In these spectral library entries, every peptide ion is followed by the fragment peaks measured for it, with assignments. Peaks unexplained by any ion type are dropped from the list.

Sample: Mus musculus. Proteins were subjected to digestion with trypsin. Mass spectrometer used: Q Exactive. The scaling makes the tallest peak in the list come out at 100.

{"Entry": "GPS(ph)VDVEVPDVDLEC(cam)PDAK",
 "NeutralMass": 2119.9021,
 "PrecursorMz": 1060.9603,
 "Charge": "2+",
 "mz": [127.086, 129.101, 130.085, 147.111, 155.080, 185.091, 201.122, 213.085, 218.148, 224.101, 229.117, 284.122, 322.078, 323.169, 427.179, 430.226, 438.194, 536.170, 537.264, 572.249, 573.223, 590.257, 666.305, 719.297, 765.371, 832.383, 947.409, 1046.478, 1258.558, 1357.620, 1486.652],
 "relInt": [7, 24, 6, 6, 7, 5, 8, 19, 21, 36, 7, 26, 18, 57, 19, 28, 30, 15, 23, 5, 7, 37, 20, 5, 22, 22, 14, 17, 100, 7, 9],
 "assignment": ["a2", "y1-18", "y1-17", "y1", "b2", "internal-PD-28", "y2-17", "internal-PD", "y2", "b3-98", "internal-VE", "internal-PDA", "b3", "b4-98", "internal-PDVD", "y4", "b5-98", "b5", "b6-98", "y5-18", "y5-17", "y5", "b7-98", "y6", "b8-98", "y7", "y8", "y9", "y11", "y12", "y13"]}
Certainty: confident, 99%

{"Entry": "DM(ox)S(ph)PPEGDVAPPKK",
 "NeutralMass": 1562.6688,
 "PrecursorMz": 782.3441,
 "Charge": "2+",
 "mz": [129.102, 130.086, 147.112, 263.070, 332.091, 372.262, 469.313, 567.809, 602.322, 733.351, 811.471, 940.507, 1037.549, 1134.610],
 "relInt": [61, 12, 17, 15, 20, 15, 100, 38, 18, 18, 15, 8, 41, 29],
 "assignment": ["y1-18", "y1-17", "y1", "b2", "b3-98", "y3", "y4", "y11^2", "y12-98^2", "precursor-98^2", "y8", "y9", "y10", "y11"]}
Certainty: fairly confident, 95%

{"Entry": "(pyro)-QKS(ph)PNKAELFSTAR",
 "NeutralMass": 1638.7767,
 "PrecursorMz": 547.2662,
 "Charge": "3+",
 "mz": [120.081, 158.092, 173.091, 175.119, 184.108, 201.087, 212.103, 222.123, 229.129, 240.134, 246.156, 309.156, 330.178, 347.205, 360.195, 365.152, 434.236, 563.296, 581.304, 618.225, 694.388, 719.382, 805.420, 817.361, 823.435, 848.431, 894.470, 961.504, 1022.560],
 "relInt": [51, 4, 4, 26, 3, 12, 10, 20, 10, 55, 5, 11, 5, 20, 4, 4, 92, 5, 100, 6, 49, 3, 5, 3, 31, 13, 22, 3, 5],
 "assignment": ["F immonium", "y1-17", "internal-TA", "y1", "internal-PN-28", "internal-AE", "internal-PN", "b2-18", "y2-17", "b2", "y2", "b3-98", "y3-17", "y3", "b7-98^2", "b6-17^2", "y4", "y5-18", "y5", "b5", "y6", "b7-98", "y7-18", "b7", "y7", "b8-98", "y8", "b9-98", "y9"]}
Certainty: confident, 99%

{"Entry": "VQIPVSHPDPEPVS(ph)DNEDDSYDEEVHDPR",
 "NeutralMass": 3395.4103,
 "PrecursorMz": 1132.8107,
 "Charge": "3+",
 "mz": [158.092, 175.119, 211.108, 225.097, 228.134, 253.092, 254.161, 255.145, 272.171, 284.161, 341.218, 352.161, 421.218, 437.179, 524.260, 623.328, 633.298, 733.433, 743.423, 752.371, 761.427, 881.404, 973.510, 996.436, 1050.422, 1090.401, 1159.505, 1199.602, 1246.520, 1476.597, 1479.609, 1514.147, 1579.763],
 "relInt": [2, 14, 7, 2, 29, 2, 3, 3, 100, 1, 3, 2, 4, 2, 3, 3, 8, 2, 2, 2, 3, 3, 7, 2, 2, 2, 2, 6, 3, 2, 2, 2, 1],
 "assignment": ["y1-17", "y1", "b2-17", "internal-SH", "b2", "internal-HD", "y2-18", "y2-17", "y2", "internal-PVS", "b3", "internal-VHD", "internal-PVSH", "internal-SHPD", "y4", "y5", "internal-PVSHPD", "a7", "b7-18", "y6", "b7", "y7", "b9", "y8", "y18-98^2", "y18-18^2", "y9", "b11", "y10", "y12", "y26-98^2", "b27-98^2", "b15-98"]}
Certainty: confident, 98%

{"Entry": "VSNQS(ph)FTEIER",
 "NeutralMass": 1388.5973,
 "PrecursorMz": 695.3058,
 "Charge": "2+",
 "mz": [120.080, 158.092, 159.113, 169.097, 175.119, 184.072, 187.107, 202.082, 243.108, 287.135, 304.161, 417.246, 528.276, 546.289, 647.336, 794.401, 863.424, 961.406, 991.481, 1105.529, 1192.561],
 "relInt": [17, 6, 25, 13, 80, 7, 17, 19, 20, 6, 46, 53, 12, 45, 80, 77, 100, 14, 33, 19, 16],
 "assignment": ["F immonium", "y1-17", "a2", "b2-18", "y1", "internal-SN-18", "b2", "internal-SN", "internal-NQ", "y2-17", "y2", "y3", "y4-18", "y4", "y5", "y6", "y7-98", "y7", "y8-98", "y9-98", "y10-98"]}
Certainty: confident, 99%